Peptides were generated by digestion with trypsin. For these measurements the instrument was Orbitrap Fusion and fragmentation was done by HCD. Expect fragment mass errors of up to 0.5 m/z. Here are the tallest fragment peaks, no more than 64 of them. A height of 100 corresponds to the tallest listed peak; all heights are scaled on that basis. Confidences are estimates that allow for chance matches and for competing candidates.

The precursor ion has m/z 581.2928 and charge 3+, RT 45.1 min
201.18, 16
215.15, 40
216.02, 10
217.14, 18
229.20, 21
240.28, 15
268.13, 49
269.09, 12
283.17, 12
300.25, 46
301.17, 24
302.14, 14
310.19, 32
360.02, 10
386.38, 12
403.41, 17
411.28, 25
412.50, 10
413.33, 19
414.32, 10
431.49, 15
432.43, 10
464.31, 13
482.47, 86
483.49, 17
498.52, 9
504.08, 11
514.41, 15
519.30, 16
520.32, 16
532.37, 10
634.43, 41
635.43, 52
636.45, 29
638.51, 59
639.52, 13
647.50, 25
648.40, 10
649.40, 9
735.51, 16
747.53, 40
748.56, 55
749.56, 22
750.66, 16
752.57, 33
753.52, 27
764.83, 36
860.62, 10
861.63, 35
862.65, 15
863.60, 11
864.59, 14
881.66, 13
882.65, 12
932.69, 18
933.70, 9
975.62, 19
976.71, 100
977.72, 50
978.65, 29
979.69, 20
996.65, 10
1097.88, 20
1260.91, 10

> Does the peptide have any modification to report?
No modifications to list.

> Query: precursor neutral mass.
1740.857 Da, from (m/z − 1.00728) × 3.

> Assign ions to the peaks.
310.19 y2 +YK, 411.28 y3 +T, 638.51 y6 +GVA, 752.57 y7 +N, 881.66 y8 +E, 996.65 y9 +D, 764.83 y14^2, 215.15 b2 +IT, 861.63 b8, 431.49 b8^2, 735.51 y7-17, 464.31 y4-18 or b5-18, 482.47 y4 or b5, 1260.91 b12 or y11, 639.52 y6 13C, 862.65 b8 13C

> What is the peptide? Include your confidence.
ITPGLYTDENGVATYK
Est. probability: 0.99

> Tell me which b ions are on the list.
b2 and b8.